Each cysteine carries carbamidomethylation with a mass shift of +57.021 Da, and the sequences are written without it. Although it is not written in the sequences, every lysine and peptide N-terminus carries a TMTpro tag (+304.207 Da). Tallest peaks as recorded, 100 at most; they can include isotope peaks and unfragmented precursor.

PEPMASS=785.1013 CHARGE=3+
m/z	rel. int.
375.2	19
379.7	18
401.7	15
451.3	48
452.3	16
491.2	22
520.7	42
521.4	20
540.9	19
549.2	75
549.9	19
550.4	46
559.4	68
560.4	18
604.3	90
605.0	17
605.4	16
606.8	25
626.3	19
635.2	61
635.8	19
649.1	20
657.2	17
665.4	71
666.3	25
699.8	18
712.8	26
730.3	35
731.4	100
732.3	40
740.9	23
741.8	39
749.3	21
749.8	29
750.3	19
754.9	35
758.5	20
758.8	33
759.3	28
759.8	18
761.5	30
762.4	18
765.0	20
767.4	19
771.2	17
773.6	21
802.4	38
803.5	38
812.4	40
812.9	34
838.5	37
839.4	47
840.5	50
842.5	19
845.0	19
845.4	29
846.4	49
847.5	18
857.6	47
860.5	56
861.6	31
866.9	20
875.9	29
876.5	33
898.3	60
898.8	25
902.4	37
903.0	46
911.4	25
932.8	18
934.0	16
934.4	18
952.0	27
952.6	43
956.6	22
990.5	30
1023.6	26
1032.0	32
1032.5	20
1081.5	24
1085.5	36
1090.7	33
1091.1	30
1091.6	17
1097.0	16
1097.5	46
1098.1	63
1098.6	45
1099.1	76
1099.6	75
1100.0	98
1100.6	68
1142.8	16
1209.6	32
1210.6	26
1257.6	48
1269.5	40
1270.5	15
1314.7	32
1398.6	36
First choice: LDVEVYGEITQHDVK
Estimated confidence: 99%
Modified residues: only the fixed ones; Chemical formula: C93[13C]14H171N21[15N]4O33; Precursor error: -0.1 ppm; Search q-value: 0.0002; Observed mass: 2352.282 Da; Stretches of unproven order: L1-D2, V3-E4, I9-T10
Fragment matches:
| m/z | ion |
|---|---|
| 451.3 | y1 |
| 452.3 | y1 isotope |
| 540.9 | b7 2+ |
| 604.3 | a3 |
| 665.4 | y3 |
| 666.3 | y3 isotope |
| 712.8 | b10 2+ |
| 761.5 | b4 |
| 762.4 | b4 isotope |
| 802.4 | y4 |
| 842.5 | b5-H2O |
| 845.4 | b12 2+ |
| 860.5 | b5 |
| 902.4 | b13 2+ |
| 911.4 | y13 2+ |
| 952.0 | b14 2+ |
| 1023.6 | b6 |
| 1209.6 | b8 |
| 1210.6 | b8 isotope |

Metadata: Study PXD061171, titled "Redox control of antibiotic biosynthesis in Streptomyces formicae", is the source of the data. The sample was taken from Streptomyces formicae. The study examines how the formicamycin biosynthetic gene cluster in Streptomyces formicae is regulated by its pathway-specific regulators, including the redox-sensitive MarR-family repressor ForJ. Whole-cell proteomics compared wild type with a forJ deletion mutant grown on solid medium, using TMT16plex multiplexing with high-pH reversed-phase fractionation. Recorded for this sample: material: whole-cell biomass; medium: SFM agar; time: 5 days growth. Protein cleavage by trypsin. Mass spectrometer Orbitrap Eclipse, fragmentation CID. Low-resolution MS/MS; allow 0.5 m/z on fragment masses.